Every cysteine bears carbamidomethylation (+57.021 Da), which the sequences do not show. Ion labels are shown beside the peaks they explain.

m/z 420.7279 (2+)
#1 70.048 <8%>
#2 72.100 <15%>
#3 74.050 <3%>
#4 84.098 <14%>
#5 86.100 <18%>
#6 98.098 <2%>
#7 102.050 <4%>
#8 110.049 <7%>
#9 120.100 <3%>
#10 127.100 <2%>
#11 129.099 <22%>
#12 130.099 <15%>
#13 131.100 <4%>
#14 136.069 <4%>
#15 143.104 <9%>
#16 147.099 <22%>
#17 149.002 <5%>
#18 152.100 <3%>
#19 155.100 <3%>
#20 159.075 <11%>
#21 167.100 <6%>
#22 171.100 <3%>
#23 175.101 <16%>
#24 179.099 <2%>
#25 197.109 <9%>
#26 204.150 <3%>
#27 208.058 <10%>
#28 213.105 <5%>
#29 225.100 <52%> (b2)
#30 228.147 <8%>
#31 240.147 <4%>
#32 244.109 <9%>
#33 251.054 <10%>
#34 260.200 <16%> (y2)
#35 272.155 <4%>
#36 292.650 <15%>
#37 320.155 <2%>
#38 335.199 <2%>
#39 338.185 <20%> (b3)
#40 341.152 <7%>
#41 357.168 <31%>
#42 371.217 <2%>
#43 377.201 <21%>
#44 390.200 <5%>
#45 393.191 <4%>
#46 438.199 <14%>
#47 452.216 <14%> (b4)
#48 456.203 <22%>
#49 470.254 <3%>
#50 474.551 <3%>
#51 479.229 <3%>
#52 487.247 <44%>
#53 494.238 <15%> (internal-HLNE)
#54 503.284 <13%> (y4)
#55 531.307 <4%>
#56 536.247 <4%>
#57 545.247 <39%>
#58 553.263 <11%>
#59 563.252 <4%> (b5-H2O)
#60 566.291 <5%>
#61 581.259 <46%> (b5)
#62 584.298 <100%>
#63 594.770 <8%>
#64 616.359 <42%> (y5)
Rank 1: SHLNEIK [0.75]
Measured neutral mass: 839.441 Da

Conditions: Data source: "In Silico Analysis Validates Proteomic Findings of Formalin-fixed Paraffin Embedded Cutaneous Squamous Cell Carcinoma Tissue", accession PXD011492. The biological source of the sample is Homo sapiens. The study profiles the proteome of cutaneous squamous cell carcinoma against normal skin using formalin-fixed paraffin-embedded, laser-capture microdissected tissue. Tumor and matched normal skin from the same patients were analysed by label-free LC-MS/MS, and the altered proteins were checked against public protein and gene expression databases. The peptides result from digestion with trypsin. The data come from LTQ Orbitrap.